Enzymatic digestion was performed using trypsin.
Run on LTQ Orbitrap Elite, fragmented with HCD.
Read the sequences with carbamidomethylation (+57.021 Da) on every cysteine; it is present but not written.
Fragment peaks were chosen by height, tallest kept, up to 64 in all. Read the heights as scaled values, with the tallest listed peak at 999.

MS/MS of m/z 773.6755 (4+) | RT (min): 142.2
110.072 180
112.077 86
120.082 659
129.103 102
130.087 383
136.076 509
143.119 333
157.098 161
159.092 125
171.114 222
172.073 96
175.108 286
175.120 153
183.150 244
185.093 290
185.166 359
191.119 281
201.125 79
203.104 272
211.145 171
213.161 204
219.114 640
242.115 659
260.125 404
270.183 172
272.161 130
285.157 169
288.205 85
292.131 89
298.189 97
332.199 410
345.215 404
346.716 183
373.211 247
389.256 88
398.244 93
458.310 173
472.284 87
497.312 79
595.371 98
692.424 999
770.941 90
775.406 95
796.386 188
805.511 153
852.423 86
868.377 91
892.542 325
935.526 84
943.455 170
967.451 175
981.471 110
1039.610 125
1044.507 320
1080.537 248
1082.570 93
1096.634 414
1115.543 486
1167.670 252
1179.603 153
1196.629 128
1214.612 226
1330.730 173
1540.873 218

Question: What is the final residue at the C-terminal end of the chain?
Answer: R (arginine).

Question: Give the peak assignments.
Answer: 110.072 = Imm-H, 120.082 = Imm-F, 129.103 = int GV-CO, 136.076 = Imm-Y, 143.119 = int GI-CO, 157.098 = int GV, 171.114 = int GI, 175.108 = a2, 175.120 = y1, 183.150 = int PI-CO, 185.093 = b2-H2O, 185.166 = int IV-CO, 201.125 = int VT, 203.104 = b2, 211.145 = int PI, 213.161 = int IV, 242.115 = b3-H2O, 260.125 = b3, 270.183 = int GIV, 272.161 = int TGI, 288.205 = y2, 292.131 = int YAG, 298.189 = y5^2, 345.215 = a4, 346.716 = y6^2, 373.211 = b4, 458.310 = y4, 472.284 = b5, 595.371 = y5, 692.424 = y6, 770.941 = y14^2, 805.511 = y7, 892.542 = y8, 1039.610 = y9, 1096.634 = y10, 1167.670 = y11, 1330.730 = y12, 1540.873 = y14

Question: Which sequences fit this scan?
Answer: TTGIVLDSGDGVTHVVPIYAGFSLPHGILR (prob. 99%)
Probable co-eluting peptide: AFLVATFYEDTLR [z=2] - 219.114 = b2, 332.199 = b3, 389.256 = y3, 796.386 = y6, 943.455 = y7, 1044.507 = y8, 1115.543 = y9, 1214.612 = y10